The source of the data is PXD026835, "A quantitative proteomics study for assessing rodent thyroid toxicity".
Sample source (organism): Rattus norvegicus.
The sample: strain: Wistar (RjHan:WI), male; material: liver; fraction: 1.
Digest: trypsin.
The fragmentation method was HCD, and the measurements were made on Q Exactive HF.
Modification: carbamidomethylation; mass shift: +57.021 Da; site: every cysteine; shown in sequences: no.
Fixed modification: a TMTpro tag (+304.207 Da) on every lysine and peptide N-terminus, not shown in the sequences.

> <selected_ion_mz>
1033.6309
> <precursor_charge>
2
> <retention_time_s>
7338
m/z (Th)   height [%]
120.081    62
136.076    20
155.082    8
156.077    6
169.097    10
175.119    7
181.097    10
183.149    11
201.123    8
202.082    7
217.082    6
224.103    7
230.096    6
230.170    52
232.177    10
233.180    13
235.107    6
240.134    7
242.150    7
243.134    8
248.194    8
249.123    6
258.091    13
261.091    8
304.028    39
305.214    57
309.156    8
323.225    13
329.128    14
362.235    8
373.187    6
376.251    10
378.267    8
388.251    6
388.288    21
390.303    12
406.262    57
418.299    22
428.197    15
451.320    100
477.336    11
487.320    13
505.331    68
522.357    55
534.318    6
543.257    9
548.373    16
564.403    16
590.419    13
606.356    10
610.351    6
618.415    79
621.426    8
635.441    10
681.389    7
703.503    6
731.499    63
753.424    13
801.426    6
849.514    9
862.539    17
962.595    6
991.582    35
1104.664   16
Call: TVLIMELINNVAK
Estimated confidence: almost certain, 99%
Modified residues: only the fixed ones
Chemical formula: C81[13C]14H166N18[15N]4O25S
Monoisotopic mass: 2065.2466 Da
Precursor error: +0.3 ppm
Backbone bonds with an ion: 11 of 12
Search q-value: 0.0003
Precursor neutral mass: 2065.247 Da
Stretches of unproven order: none
Fragment assignments:
  243.134 internal EL
  261.091 internal ME
  305.214 tag ion
  378.267 a1
  406.262 b1
  451.320 y1
  477.336 a2
  487.320 b2-H2O
  505.331 b2
  522.357 y2
  590.419 a3
  618.415 b3
  621.426 y3
  703.503 a4
  731.499 b4
  849.514 y5
  862.539 b5
  962.595 y6
  991.582 b6
  1104.664 b7